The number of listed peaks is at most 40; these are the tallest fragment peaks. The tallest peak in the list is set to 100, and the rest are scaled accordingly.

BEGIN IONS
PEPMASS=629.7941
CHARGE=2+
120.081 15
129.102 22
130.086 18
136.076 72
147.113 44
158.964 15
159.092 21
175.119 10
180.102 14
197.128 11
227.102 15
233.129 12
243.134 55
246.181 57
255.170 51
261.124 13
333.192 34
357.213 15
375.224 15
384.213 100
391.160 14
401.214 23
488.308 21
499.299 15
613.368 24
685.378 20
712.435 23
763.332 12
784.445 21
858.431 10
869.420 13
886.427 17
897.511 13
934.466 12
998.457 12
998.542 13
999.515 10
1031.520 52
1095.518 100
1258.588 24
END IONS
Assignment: YPEEM[Oxidation]FIWK - firm
Molecular formula: C61H83N11O16S; Theoretical neutral mass: 1257.5740 Da; Intensity explained: 45%; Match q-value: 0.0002; Observed mass: 1257.574 Da; Residues the ladder does not order: E4-I7
Marked peaks: {"y1": 147.113, "y2": 333.192, "y6": 869.420, "y7": 998.457, "y8": 1095.518, "b2": 261.124, "y1-H2O": 129.102, "y1-NH3": 130.086, "y7-CH4SO": 934.466, "y8-CH4SO": 1031.520, "a2": 233.129, "precursor": 1258.588, "internal PEEM[Oxidation]FI": 763.332, "imm. F": 120.081, "imm. Y": 136.076, "imm. W": 159.092}

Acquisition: Sample: Nitrososphaera viennensis EN76. Sample conditions: strain: EN76; material: membrane fraction; medium: freshwater medium with ammonium chloride and pyruvate; setting: continuous bioreactor culture; extract: n-dodecyl-beta-D-maltoside solubilised membrane proteins, gel bands. Proteolytic enzyme: trypsin. The instrument used was Q Exactive HF. Where isotope peaks gave a fragment's charge, it was converted to its singly charged m/z.